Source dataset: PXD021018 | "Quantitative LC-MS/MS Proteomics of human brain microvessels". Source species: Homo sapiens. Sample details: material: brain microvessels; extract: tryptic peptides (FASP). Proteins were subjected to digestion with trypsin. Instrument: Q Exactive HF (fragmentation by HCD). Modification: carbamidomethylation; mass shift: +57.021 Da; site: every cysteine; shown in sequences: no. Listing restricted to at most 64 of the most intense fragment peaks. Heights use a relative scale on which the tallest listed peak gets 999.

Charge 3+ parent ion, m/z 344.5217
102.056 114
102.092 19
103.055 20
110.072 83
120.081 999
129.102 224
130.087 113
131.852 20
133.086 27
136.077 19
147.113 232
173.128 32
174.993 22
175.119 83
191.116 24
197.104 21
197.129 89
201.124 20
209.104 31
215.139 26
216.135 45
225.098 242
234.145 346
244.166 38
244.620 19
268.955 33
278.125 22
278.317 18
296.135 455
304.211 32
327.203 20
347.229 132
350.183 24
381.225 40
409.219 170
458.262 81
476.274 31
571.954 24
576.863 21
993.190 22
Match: SHALFEISK, probability 99%
Modified residues: none
Chemical formula: C47H74N12O14
Mass error: -1.4 ppm
Matched intensity: 85%
Backbone bonds with an ion: 7 of 8
Protein match: Caveolin-2 (CAV2, P51636)
Organism: Homo sapiens
Neutral mass: 1030.543 Da
Peak labels: 102.056 imm(E) | 110.072 imm(H) | 120.081 imm(F) | 129.102 y1-H2O | 130.087 y1-NH3 | 147.113 y1 | 173.128 IS-CO internal | 197.104 a2 | 201.124 IS internal | 209.104 HA internal | 216.135 y2-H2O | 225.098 b2 | 234.145 y2 | 278.125 b3-H2O | 296.135 b3 | 347.229 y3 | 381.225 a4 | 409.219 b4 | 458.262 y4-H2O | 476.274 y4